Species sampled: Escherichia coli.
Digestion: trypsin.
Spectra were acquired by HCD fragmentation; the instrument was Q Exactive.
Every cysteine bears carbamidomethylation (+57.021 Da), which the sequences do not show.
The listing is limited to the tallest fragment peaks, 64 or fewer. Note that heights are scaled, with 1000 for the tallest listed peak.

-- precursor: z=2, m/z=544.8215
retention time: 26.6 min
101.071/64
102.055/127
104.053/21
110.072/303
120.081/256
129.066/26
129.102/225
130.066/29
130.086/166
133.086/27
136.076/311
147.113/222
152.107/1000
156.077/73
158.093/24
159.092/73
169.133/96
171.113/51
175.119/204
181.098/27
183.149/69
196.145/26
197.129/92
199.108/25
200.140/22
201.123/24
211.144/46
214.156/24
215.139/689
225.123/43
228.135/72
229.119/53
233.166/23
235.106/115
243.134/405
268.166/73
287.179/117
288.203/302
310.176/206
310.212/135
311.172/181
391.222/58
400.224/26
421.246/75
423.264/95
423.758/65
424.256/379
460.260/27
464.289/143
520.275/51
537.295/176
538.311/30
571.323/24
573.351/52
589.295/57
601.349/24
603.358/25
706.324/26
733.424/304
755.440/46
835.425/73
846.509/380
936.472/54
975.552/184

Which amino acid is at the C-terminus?
Lysine, K.

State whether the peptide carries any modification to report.
Yes, this peptide carries crotonylation on K4.

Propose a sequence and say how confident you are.
#1 LEIK(cr)NLYK 0.99

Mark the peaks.
102.055	imm(E)
129.102	y1-H2O
130.086	y1-NH3
136.076	imm(Y)
147.113	y1
215.139	a2
225.123	b2-H2O
243.134	b2
310.176	y2
423.264	y3
423.758	y6 2+
424.256	int. IK(cr)N
520.275	y4-NH3
733.424	y5
846.509	y6
975.552	y7

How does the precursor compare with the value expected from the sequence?
Theoretical m/z 544.8211; mass error +0.6 ppm.

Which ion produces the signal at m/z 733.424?
At m/z 733.424: y5, corresponding to the last 5 residues (KNLYK), charge 1+.

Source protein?
Glycine betaine/proline betaine transport system ATP-binding protein ProV (proV, P14175), residues 5 to 12.

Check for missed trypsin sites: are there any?
None.